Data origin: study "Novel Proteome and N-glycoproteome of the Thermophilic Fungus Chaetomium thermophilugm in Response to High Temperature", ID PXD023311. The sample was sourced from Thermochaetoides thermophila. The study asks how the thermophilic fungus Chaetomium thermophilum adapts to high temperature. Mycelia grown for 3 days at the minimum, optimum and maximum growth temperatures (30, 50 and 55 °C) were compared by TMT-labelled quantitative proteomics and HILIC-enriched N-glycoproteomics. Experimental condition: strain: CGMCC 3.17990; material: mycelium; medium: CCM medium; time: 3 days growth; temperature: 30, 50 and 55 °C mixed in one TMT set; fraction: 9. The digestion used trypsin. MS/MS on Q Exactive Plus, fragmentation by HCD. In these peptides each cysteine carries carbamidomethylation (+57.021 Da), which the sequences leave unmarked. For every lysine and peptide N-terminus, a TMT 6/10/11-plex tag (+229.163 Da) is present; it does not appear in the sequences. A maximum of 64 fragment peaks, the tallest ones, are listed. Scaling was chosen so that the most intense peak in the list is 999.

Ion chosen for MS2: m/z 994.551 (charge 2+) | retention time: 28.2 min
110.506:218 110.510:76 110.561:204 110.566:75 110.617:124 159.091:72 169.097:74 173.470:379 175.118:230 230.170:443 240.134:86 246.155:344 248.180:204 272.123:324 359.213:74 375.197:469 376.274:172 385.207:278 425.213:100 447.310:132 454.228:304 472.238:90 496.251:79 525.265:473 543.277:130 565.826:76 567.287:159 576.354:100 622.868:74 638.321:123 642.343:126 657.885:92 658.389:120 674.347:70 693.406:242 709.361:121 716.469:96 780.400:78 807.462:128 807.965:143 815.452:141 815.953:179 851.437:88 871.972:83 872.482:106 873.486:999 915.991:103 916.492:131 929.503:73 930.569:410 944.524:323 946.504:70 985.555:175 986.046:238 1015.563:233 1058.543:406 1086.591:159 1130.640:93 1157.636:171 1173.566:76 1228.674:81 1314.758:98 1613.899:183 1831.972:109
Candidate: EKVDEALAALDEAR, probability 99%
Modified residues: only the fixed ones
Monoisotopic mass: 1987.0992 Da
Backbone bonds with an ion: 11 of 13
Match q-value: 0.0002
Taxon: Chaetomium thermophilum
Stretches of unproven order: L7-A8, L10-D11
Explained peaks: 175.12 [y1], 230.17 [tag ion], 246.16 [y2], 359.21 [b1], 375.20 [y3], 385.21 [internal EALA], 657.89 [b8 2+], 658.39 [b8 2+ isotope], 674.35 [y6], 693.41 [b9 2+], 716.47 [b2], 807.46 [b11 2+], 807.97 [b11 2+ isotope], 815.45 [y13 2+], 815.95 [y13 2+ isotope], 871.97 [b12 2+], 929.50 [y9], 930.57 [b4], 985.56 [parent-H2O 2+], 986.05 [parent-NH3 2+], 1058.54 [y10], 1130.64 [b6], 1173.57 [y11], 1314.76 [b8], 1613.90 [b11]